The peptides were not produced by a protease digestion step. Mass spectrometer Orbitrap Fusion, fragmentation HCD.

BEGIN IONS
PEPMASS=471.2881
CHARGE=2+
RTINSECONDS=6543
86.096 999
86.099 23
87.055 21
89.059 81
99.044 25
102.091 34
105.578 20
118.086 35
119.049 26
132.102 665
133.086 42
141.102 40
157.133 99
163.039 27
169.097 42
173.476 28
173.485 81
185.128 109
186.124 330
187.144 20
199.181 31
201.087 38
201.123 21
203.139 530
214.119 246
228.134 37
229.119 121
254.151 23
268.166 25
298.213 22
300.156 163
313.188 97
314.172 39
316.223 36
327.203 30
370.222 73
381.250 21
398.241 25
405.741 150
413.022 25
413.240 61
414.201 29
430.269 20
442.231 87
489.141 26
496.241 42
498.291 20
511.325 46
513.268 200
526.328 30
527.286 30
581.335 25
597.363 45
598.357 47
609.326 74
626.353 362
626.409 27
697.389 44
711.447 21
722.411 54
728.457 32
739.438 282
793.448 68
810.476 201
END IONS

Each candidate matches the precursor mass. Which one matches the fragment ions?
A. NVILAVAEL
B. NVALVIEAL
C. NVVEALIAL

C, that is, NVVEALIAL.

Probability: 0.99
Matched peaks: 86.096 = immonium L/I, 87.055 = a1, 132.102 = y1, 185.128 = y2-H2O, 186.124 = a2, 201.087 = internal EA, 201.123 = internal VE-CO, 203.139 = y2, 214.119 = b2, 229.119 = internal VE, 298.213 = y3-H2O, 300.156 = internal VEA, 313.188 = b3, 314.172 = internal EAL, 316.223 = y3, 413.240 = internal VEAL, 442.231 = b4, 496.241 = b5-NH3, 513.268 = b5, 598.357 = a6, 609.326 = b6-NH3, 626.353 = b6, 711.447 = a7, 722.411 = b7-NH3, 728.457 = y7, 739.438 = b7, 793.448 = b8-NH3, 810.476 = b8